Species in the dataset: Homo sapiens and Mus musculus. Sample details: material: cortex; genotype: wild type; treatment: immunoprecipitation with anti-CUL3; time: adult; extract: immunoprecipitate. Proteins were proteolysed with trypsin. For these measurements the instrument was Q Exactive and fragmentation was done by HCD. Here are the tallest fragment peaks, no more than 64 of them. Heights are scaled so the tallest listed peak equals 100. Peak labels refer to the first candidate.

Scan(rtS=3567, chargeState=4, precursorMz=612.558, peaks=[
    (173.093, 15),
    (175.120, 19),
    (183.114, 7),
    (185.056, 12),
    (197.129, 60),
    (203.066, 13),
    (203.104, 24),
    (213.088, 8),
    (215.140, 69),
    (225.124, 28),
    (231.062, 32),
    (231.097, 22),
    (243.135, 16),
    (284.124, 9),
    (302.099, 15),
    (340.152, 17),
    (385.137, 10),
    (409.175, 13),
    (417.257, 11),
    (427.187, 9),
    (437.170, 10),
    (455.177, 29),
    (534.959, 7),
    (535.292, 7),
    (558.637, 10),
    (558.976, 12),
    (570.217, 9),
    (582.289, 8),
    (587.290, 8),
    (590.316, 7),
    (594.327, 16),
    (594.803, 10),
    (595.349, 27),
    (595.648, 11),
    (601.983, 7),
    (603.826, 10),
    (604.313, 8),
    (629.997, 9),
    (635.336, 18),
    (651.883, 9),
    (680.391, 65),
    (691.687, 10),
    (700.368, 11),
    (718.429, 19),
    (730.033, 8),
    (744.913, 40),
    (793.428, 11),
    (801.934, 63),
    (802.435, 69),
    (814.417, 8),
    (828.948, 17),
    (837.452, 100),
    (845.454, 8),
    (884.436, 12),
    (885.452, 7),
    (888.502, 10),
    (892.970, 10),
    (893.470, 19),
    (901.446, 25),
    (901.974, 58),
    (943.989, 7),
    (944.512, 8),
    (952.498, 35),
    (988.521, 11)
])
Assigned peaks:
837.452  y15^2
215.140  a2
802.435  y14^2 13C
680.391  y12^2
801.934  y14^2
901.974  y16^2
744.913  y13^2
952.498  y17^2
231.062  int. DD
455.177  b4-18
225.124  b2-18
203.104  int. TE-28
231.097  int. TE
893.470  y16-18^2 13C
175.120  y1
718.429  y6
635.336  y17^3
828.948  y15-17^2
340.152  b3-18
243.135  b2
302.099  int. DDA
173.093  int. AT
203.066  int. DD-28
558.976  y15^3 13C
417.257  y3
793.428  y14-17^2
558.637  y15^3
892.970  y16-18^2
651.883  y11^2
213.088  int. TE-18
535.292  y14^3 13C
943.989  y17-17^2
534.959  y14^3
Best candidate: ELDDATEANEGLSREVSTLKNR
Assignment confidence: 0.99
Could also be: none close
Chemical formula: C99H167N31O41
Intensity explained: 70%
Cleavages seen: 11 of 21
Observed mass: 2446.203 Da
Residues the ladder does not order: E1-L2, D3-A5, L12-V16, S17-L19, K20-N21